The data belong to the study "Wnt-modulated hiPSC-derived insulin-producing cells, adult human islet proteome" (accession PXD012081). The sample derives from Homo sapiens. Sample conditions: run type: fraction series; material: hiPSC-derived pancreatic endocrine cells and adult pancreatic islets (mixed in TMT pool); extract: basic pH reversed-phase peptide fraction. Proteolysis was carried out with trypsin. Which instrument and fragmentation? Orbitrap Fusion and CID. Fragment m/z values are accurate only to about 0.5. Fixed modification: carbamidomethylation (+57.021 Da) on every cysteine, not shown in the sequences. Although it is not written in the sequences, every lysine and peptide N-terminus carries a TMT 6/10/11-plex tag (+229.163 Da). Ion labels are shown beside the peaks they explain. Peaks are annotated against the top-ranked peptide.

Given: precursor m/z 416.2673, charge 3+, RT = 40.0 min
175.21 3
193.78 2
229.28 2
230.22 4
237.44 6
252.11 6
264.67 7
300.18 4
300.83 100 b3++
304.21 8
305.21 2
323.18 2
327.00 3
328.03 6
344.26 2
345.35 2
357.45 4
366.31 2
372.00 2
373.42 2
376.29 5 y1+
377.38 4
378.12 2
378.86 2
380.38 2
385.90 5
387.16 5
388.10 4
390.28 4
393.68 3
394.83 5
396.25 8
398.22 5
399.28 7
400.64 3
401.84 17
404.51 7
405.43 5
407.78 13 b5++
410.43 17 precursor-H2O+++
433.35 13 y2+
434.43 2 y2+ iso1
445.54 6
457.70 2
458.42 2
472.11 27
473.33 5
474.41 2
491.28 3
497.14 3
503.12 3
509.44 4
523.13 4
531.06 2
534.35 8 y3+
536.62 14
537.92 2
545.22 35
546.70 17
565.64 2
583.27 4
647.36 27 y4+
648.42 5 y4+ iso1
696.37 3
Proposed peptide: RVDLTGK - firm
Molecular formula: C49[13C]8H101N13[15N]2O15
Calculated monoisotopic mass: 1245.7811 Da
Precursor mass error: -0.8 ppm
Share of listed intensity explained: 39%
Bonds covered: 4 of 6
Protein match: MTOR-associated protein MEAK7 (MEAK7, Q6P9B6)
Precursor neutral mass: 1245.780 Da